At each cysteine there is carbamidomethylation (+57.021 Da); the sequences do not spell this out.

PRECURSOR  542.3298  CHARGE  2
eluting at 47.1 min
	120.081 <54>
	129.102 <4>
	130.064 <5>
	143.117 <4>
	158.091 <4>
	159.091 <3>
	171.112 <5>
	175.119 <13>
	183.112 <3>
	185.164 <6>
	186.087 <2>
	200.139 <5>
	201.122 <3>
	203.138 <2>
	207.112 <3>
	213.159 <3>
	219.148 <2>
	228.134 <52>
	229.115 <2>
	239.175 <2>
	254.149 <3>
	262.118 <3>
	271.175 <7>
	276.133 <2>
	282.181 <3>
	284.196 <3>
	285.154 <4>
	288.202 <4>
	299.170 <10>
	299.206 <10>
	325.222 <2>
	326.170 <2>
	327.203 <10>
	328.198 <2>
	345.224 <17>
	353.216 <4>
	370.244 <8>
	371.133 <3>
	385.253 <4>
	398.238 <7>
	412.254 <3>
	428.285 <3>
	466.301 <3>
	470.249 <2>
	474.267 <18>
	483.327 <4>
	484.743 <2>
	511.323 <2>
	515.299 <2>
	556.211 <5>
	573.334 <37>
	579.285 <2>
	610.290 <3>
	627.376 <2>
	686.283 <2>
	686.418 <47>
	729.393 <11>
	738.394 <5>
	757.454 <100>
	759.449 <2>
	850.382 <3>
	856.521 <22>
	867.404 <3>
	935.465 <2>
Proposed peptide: GGLVALVEGLR
Assignment confidence: 0.99
Modified residues: none
Theoretical neutral mass: 1082.6448 Da
Error: +0.2 ppm
Share of listed intensity explained: 69%
Backbone bonds with an ion: 8 of 10
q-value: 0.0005
Neutral mass: 1082.645 Da
Residues the ladder does not order: G1-L3
Annotated peaks: y7+ = 757.454; b3+ = 228.134; y6+ = 686.418; y5+ = 573.334; y8+ = 856.521; y4+ = 474.267; y3+ = 345.224; y1+ = 175.119; a4+ = 299.206; b4+ = 327.203; a5+ = 370.244; b5+ = 398.238; y2-NH3+ = 271.175; internal LV-CO = 185.164; a3+ = 200.139; internal GL = 171.112; y2+ = 288.202; internal GL-CO = 143.117; y1-NH3+ = 158.091; a6+ = 483.327; internal LV = 213.159; internal LVA = 284.196; b6+ = 511.323; y3-NH3+ = 328.198

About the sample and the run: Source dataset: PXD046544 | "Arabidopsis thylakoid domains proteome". Species sampled: Arabidopsis thaliana. Conditions of this sample: strain: Col-0; genotype: wild type; material: thylakoid grana fraction. The proteins had been digested by trypsin. Fragment spectra were generated by HCD and measured on Q Exactive.